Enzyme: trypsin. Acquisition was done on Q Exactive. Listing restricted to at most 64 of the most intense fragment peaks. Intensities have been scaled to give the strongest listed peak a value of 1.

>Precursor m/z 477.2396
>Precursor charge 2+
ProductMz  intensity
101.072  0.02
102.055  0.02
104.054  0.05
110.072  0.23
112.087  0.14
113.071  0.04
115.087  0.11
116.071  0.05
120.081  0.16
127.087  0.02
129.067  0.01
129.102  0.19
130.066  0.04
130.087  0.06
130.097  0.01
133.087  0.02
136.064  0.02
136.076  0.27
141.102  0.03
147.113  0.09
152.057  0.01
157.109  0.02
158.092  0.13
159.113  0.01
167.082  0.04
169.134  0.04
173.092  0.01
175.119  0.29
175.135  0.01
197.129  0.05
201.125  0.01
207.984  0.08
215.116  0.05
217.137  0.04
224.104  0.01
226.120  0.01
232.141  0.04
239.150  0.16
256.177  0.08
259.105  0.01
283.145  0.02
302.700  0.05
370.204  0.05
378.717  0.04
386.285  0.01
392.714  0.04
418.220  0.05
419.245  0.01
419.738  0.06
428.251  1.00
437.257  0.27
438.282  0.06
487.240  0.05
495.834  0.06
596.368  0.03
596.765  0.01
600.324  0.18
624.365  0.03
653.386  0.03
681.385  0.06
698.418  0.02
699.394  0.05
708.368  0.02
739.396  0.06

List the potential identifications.
VRLS[+79.9663]WGR
Confidence in the match: 99%
Close rivals: none close

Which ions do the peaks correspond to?
175.119: y1 | 232.141: y2 | 418.220: y3 | 256.177: b2 | 157.109: y1-18 | 158.092: y1-17 | 215.116: y2-17 | 487.240: y4-98 | 600.324: y5-98 | 378.717: y6-98^2 | 239.150: b2-17 | 438.282: b4-98 | 624.365: b5-98 | 681.385: b6-98 | 428.251: p-98^2 | 112.087: immonium R-17